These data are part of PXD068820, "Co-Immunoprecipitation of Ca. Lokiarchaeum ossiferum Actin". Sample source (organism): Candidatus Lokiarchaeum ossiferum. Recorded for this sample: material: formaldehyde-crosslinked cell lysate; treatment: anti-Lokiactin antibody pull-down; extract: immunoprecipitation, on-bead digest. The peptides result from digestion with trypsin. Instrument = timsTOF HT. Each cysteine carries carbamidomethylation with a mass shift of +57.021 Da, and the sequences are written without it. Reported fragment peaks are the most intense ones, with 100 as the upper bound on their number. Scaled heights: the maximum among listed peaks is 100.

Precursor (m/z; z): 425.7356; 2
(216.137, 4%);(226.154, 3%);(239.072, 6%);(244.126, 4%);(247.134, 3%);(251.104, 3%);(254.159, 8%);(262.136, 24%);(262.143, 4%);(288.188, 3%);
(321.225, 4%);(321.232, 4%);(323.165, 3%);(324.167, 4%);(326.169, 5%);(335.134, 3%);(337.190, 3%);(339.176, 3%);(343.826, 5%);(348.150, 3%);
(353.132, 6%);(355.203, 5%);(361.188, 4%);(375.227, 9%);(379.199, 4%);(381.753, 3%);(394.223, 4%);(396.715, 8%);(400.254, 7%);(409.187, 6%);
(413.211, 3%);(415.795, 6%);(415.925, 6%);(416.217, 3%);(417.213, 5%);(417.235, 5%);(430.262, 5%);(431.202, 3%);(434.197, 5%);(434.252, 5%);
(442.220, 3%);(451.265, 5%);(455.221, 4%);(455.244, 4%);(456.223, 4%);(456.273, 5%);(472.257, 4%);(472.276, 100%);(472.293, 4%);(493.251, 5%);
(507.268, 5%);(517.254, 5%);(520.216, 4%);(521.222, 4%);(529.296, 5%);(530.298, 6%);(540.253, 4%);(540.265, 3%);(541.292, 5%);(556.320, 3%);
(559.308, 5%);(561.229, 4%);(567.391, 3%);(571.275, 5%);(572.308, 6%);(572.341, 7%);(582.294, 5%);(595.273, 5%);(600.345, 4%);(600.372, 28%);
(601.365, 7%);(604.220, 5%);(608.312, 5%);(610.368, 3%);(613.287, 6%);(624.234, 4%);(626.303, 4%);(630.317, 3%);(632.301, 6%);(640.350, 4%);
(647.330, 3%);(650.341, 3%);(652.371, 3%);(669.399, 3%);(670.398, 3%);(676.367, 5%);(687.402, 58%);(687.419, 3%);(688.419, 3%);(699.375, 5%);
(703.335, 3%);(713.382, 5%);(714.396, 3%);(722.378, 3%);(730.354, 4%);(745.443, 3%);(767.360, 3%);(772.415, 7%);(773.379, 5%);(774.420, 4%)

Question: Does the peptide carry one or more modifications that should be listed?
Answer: None to report.

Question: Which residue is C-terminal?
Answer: Lysine, written K.

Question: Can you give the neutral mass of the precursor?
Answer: Neutral mass = 2 × (m/z − 1.00728) = 849.457 Da.

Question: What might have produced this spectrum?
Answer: YSKPIDK (prob. 95%)

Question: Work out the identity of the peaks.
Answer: 244.126 y2-H2O, 251.104 b2, 262.143 y2, 361.188 b3-H2O, 375.227 y3, 379.199 b3, 455.244 y4-NH3, 472.276 y4, 572.308 b5-NH3, 600.372 y5, 669.399 y6-H2O, 687.402 y6

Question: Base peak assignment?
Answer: The peak at m/z 472.276 belongs to y4, i.e. the last 4 residues (PIDK), charge 1+.

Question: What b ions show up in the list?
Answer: b2 and b3.